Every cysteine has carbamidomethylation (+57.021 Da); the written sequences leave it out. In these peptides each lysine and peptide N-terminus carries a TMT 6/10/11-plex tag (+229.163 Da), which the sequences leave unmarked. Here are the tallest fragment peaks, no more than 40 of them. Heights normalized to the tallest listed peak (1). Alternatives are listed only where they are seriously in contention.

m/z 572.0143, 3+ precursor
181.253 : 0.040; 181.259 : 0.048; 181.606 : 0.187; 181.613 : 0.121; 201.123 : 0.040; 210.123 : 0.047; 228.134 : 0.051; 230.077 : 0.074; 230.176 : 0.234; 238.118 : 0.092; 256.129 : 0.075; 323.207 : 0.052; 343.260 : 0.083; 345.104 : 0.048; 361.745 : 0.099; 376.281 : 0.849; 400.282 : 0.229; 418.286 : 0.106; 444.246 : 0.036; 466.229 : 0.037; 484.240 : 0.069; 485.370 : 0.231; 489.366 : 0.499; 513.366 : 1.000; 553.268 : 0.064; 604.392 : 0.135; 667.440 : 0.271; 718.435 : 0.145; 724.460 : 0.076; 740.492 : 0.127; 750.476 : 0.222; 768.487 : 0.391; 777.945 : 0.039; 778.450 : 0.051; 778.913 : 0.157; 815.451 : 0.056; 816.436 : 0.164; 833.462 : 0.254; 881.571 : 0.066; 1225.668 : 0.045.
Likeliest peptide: IGLPGTIDNDIK, probability 0.99
Mods: only the fixed ones | Formula: C71[13C]8H134N16[15N]2O23 | Error: +7.7 ppm | Intensity explained: 73% | Bonds covered: 10 of 11 | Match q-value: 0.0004 | Measured neutral mass: 1713.021 Da | Stretches of unproven order: P4-G5
What each peak is: 513.366 = b3 | 376.281 = y1 | 489.366 = y2 | 768.487 = b6 | 667.440 = b5 | 833.462 = y5 | 485.370 = a3 | 400.282 = b2 | 750.476 = b6-H2O | 816.436 = y5-NH3 | 718.435 = y4 | 604.392 = y3 | 740.492 = a6 | 343.260 = b1 | 230.077 = int(DN) | 881.571 = b7 | 815.451 = y5-H2O | 1225.668 = b10

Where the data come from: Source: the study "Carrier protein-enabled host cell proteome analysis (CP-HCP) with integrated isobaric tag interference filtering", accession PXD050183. Organism: Escherichia coli. Sample details: strain: DH5-alpha; material: cell lysate digest; medium: LB broth. The digestion used trypsin. MS2 spectra: HCD, acquired on Orbitrap Fusion.